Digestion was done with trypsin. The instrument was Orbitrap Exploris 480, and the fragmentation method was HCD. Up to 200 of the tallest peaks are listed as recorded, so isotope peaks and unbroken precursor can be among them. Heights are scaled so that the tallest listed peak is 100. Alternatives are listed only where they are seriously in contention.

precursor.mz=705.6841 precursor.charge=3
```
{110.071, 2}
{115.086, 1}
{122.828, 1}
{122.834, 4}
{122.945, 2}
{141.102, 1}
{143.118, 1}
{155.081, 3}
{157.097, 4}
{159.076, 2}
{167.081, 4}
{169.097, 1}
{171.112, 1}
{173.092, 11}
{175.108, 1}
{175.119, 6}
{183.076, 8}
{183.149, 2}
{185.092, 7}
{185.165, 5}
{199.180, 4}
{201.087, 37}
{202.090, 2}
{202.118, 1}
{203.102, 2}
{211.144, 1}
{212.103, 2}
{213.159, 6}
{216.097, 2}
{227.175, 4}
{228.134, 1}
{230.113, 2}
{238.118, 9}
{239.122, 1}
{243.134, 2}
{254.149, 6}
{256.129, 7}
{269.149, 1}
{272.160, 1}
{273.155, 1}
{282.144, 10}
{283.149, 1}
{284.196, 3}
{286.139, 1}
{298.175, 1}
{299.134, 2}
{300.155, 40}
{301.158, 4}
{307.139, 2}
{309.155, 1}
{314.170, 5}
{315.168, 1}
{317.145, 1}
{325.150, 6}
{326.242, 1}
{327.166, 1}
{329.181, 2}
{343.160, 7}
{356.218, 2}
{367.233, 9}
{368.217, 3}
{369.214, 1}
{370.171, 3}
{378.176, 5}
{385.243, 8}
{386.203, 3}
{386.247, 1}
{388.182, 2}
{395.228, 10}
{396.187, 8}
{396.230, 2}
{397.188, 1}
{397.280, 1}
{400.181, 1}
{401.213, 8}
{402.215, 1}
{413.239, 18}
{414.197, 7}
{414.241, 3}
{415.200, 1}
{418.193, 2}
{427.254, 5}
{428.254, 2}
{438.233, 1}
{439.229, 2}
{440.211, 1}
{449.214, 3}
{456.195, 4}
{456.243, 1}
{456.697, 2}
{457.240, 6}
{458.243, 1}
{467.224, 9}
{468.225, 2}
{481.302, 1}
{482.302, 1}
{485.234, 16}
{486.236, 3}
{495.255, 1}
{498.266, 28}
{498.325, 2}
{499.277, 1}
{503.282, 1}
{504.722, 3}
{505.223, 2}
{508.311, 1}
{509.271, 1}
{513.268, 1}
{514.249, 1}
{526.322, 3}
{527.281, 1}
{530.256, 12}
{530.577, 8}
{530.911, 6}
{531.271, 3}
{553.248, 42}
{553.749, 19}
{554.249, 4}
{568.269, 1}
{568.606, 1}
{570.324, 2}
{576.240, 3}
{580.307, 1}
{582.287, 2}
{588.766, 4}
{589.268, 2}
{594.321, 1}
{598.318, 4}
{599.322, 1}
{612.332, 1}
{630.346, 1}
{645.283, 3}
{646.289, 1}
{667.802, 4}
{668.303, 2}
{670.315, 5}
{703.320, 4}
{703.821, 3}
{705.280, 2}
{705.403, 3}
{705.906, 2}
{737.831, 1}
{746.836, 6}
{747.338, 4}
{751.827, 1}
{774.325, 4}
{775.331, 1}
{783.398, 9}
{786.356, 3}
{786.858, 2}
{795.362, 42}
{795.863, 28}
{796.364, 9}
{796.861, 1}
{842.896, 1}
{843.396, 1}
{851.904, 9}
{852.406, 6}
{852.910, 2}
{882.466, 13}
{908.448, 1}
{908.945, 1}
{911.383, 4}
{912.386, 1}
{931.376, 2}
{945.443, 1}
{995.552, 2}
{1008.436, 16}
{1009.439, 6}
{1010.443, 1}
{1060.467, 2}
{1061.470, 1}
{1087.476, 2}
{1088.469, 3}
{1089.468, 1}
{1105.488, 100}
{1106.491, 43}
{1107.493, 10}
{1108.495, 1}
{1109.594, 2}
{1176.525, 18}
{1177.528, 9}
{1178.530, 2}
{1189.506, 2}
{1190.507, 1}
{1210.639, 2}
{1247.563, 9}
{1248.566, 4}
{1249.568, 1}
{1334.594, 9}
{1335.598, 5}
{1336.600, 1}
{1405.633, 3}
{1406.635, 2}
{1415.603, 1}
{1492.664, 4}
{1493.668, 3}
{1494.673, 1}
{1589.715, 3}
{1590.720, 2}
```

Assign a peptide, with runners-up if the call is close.
EAVILPSASAAPPHEDEPER
Probability correct: 99%

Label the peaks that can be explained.
175.119 -> y1 +R, 401.213 -> y3 +PE, 530.256 -> y4 +E, 645.283 -> y5 +D, 774.325 -> y6 +E, 911.383 -> y7 +H, 456.195 -> y7(2+), 1008.436 -> y8 +P, 504.722 -> y8(2+), 1105.488 -> y9 +P, 553.248 -> y9(2+), 1176.525 -> y10 +A, 588.766 -> y10(2+), 1247.563 -> y11 +A, 1334.594 -> y12 +S, 667.802 -> y12(2+), 1405.633 -> y13 +A, 703.320 -> y13(2+), 1492.664 -> y14 +S, 746.836 -> y14(2+), 1589.715 -> y15 +P, 795.362 -> y15(2+), 851.904 -> y16(2+) +L, 908.448 -> y17(2+) +I, 201.087 -> b2 +EA, 300.155 -> b3 +V, 413.239 -> b4 +I, 526.322 -> b5 +L, 1087.476 -> y9-H2O, 1088.469 -> y9-NH3, 737.831 -> y14-H2O(2+), 786.356 -> y15-H2O(2+), 842.896 -> y16-H2O(2+), 183.076 -> b2-H2O, 282.144 -> b3-H2O, 395.228 -> b4-H2O, 508.311 -> b5-H2O, 173.092 -> a2, 272.160 -> a3, 385.243 -> a4, 498.325 -> a5, 141.102 -> internal-AP-CO, 143.118 -> internal-AV-CO, 157.097 -> internal-PS-CO, 159.076 -> internal-SA, 167.081 -> internal-PS-H2O, 169.097 -> internal-AP, 171.112 -> internal-AV, 183.149 -> internal-LP-CO, 185.092 -> internal-PS, 185.165 -> internal-VI-CO, 199.180 -> internal-IL-CO, 211.144 -> internal-LP, 212.103 -> internal-ASA-H2O, 213.159 -> internal-VI, 227.175 -> internal-IL, 230.113 -> internal-ASA, 238.118 -> internal-PSA-H2O, 256.129 -> internal-PSA, 284.196 -> internal-AVI, 298.175 -> internal-LPS, 317.145 -> internal-SASA, 326.242 -> internal-VIL, 327.166 -> internal-SAAP, 343.160 -> internal-PSAS, 369.214 -> internal-LPSA, 397.280 -> internal-AVIL, 414.197 -> internal-PSASA, 485.234 -> internal-PSASAA, 576.240 -> internal-PPHED, 705.280 -> internal-PPHEDE, 110.071 -> immonium H, 202.090 -> b2 M+1, 239.122 -> internal-PSA-H2O M+1, 283.149 -> b3-H2O M+1, 301.158 -> b3 M+1, 386.247 -> a4 M+1, 396.230 -> b4-H2O M+1, 402.215 -> y3 M+1, 414.241 -> b4 M+1, 415.200 -> internal-PSASA M+1, 456.697 -> y7(2+) M+1, 486.236 -> internal-PSASAA M+1, 505.223 -> y8(2+) M+1, 553.749 -> y9(2+) M+1, 554.249 -> y9(2+) M+2, 589.268 -> y10(2+) M+1, 646.289 -> y5 M+1, 668.303 -> y12(2+) M+1, 703.821 -> y13(2+) M+1, 747.338 -> y14(2+) M+1, 775.331 -> y6 M+1, 786.858 -> y15-H2O(2+) M+1, 795.863 -> y15(2+) M+1, 796.364 -> y15(2+) M+2, 796.861 -> y15(2+) M+3, 843.396 -> y16-H2O(2+) M+1, 852.406 -> y16(2+) M+1, 852.910 -> y16(2+) M+2, 908.945 -> y17(2+) M+1, 912.386 -> y7 M+1, 1009.439 -> y8 M+1, 1010.443 -> y8 M+2, 1089.468 -> y9-NH3 M+1, 1106.491 -> y9 M+1, 1107.493 -> y9 M+2, 1108.495 -> y9 M+3, 1177.528 -> y10 M+1, 1178.530 -> y10 M+2, 1248.566 -> y11 M+1, 1249.568 -> y11 M+2, 1335.598 -> y12 M+1, 1336.600 -> y12 M+2, 1406.635 -> y13 M+1, 1493.668 -> y14 M+1, 1494.673 -> y14 M+2, 1590.720 -> y15 M+1